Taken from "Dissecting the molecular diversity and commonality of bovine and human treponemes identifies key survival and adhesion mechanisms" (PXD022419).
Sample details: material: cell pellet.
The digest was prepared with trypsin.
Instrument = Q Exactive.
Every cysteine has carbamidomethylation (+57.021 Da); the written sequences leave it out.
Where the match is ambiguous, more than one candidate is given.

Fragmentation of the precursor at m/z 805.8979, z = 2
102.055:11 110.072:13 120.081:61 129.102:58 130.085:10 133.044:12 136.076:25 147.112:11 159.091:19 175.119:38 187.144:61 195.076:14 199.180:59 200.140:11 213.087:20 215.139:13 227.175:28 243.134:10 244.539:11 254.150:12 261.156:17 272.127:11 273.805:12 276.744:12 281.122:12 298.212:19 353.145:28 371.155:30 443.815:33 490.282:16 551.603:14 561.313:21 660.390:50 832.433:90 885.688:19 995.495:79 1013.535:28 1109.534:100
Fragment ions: y1 +R (175.119) | y4 +MLA (490.282) | y5 +A (561.313) | y6 +V (660.390) | y8 +GD (832.433) | y9 +Y (995.495) | y10 +N (1109.534) | b2-H2O (213.087) | b4-H2O (371.155) | a1 (102.055) | int(TL-CO) (187.144) | int(TL) (215.139) | imm Y (136.076)
Interpretation: ETGTLNYGDVAMLAR
Est. probability: 0.99
Modifications: none; Chemical formula: C68H111N19O24S; Precursor error: +2.6 ppm; Share of listed intensity explained: 51%; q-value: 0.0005; Precursor neutral mass: 1609.781 Da